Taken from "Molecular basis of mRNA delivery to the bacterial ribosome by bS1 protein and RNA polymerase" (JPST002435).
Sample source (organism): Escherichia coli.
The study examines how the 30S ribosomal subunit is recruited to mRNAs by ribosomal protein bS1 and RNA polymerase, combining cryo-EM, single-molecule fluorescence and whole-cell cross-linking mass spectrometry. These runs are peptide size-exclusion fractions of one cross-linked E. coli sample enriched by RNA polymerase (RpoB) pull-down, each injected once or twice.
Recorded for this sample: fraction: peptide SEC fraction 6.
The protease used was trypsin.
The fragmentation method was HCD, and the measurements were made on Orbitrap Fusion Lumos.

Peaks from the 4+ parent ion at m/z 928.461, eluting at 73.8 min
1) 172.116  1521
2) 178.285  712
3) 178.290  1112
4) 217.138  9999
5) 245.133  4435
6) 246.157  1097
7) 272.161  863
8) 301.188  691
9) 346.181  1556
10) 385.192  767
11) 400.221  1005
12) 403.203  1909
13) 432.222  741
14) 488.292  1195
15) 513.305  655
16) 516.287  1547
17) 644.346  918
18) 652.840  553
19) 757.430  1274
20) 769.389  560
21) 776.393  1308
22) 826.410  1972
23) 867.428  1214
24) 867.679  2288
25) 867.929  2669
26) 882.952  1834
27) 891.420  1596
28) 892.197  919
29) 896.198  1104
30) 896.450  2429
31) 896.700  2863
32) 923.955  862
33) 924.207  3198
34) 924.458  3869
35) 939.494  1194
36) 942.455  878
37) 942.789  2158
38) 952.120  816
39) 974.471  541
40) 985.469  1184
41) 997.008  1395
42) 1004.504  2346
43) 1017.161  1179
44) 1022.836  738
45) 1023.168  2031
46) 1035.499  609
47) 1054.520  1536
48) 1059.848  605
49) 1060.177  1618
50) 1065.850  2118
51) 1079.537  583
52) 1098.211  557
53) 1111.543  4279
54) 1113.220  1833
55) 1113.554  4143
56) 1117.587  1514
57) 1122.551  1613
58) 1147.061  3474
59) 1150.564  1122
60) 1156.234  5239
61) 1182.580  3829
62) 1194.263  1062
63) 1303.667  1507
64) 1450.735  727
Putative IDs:
1) QVGVPYIIVFLNKC(cam)DM(ox)VDDEELLELVEMEVR: 0.55
Measured neutral mass: 3709.815 Da
Peaks accounted for: {"1004.504": "y8+", "1117.587": "y9+ +L", "985.469": "y24+++", "1023.168": "y25+++ +I", "896.450": "y30++++", "644.346": "b6+", "757.430": "b7+ +I", "997.008": "b17++", "1054.520": "b18++ +D", "923.955": "prec-H2O++++", "924.207": "prec-NH3++++", "896.700": "y30++++ 13C", "924.458": "prec-NH3++++ 13C"}